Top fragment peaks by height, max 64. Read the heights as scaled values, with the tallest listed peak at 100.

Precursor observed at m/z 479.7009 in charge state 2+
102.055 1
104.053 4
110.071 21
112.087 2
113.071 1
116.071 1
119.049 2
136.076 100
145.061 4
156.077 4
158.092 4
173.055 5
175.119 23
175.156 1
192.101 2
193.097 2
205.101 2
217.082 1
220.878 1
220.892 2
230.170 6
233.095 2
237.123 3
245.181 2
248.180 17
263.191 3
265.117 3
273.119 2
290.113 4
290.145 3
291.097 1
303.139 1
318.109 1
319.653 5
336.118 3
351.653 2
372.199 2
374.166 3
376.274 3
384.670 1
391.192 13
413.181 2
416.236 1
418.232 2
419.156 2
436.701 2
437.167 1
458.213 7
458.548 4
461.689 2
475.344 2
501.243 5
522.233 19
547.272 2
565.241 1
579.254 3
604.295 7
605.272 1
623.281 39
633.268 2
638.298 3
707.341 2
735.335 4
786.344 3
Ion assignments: y1 at 175.119, y2 at 290.145, y3 at 391.192, y4 at 522.233, y5 at 623.281, y6 at 786.344, b2 at 173.055, b3 at 336.118, b4 at 437.167, y1-NH3 at 158.092, y2-NH3 at 273.119, y3-NH3 at 374.166, y5-H2O at 605.272, y5-H2O^2 at 303.139, y6-H2O^2 at 384.670, y7-H2O^2 at 413.181, b3-H2O at 318.109, b4-H2O at 419.156, a2 at 145.061, int. TM-CO at 205.101, int. TD at 217.082, int. TM at 233.095, int. YT-CO at 237.123, int. YT at 265.117, imm(M) at 104.053, imm(R-NH3) at 112.087, imm(Y) at 136.076
Candidate: DGYTMTDR, probability 99%
Modifications: none; Chemical formula: C38H59N11O16S; Monoisotopic mass: 957.3862 Da; Explained intensity: 65%; Bonds covered: 6 of 7; Source protein: Tungsten ABC transporter substrate-binding protein (DQK91_04890, A0A6P1ZKL6); Measured neutral mass: 957.387 Da; Residues whose order the peaks leave open: D1-G2

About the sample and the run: The biological source of the sample is Oceanidesulfovibrio marinus. Recorded for this sample: run type: fraction series; strain: CS1; material: cells. Digestion: trypsin. The measurements used Q Exactive Plus as the mass spectrometer and HCD for fragmentation.